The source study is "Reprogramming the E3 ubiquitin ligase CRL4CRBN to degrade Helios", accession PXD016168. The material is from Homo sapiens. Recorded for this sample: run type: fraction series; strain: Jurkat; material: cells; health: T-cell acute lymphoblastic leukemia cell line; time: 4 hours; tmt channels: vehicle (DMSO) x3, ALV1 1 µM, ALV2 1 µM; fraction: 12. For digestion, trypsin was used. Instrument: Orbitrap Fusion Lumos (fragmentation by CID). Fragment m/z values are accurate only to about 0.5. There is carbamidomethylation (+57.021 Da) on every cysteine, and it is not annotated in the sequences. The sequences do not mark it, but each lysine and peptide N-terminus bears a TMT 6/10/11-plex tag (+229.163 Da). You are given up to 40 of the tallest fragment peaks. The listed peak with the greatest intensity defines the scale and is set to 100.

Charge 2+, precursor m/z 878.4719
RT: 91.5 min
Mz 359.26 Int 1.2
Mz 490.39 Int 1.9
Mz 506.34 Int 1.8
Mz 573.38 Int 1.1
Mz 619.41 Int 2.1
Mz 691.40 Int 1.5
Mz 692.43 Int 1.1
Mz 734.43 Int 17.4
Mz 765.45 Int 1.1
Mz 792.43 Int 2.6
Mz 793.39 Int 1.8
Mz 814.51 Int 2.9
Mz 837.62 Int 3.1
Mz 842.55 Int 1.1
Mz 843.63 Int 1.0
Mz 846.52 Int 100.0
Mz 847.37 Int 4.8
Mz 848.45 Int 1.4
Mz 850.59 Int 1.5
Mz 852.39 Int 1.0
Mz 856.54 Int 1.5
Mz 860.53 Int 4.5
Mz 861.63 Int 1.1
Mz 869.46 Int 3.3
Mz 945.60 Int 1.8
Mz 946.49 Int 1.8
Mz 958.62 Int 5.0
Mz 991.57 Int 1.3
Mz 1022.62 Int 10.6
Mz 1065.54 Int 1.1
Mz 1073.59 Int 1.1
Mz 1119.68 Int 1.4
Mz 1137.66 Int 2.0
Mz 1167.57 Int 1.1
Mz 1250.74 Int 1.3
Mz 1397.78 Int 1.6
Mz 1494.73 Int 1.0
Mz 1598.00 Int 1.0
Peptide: EFIDGSLQM(ox)GGK [0.99]
Molecular formula: C71[13C]8H128N16[15N]2O24S | Calculated monoisotopic mass: 1754.9279 Da | Error: +0.8 ppm | Explained intensity: 19% | Backbone bonds with an ion: 4 of 11 | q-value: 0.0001 | Source protein: Serine/threonine/tyrosine-interacting protein (STYX, Q8WUJ0) | Protein positions: 104-115
Peak assignments: b4 (734.43) | y8 (1022.62) | precursor-H2O++ (869.46) | y3 (490.39) | b2 (506.34) | b7 (991.57) | y5 (765.45)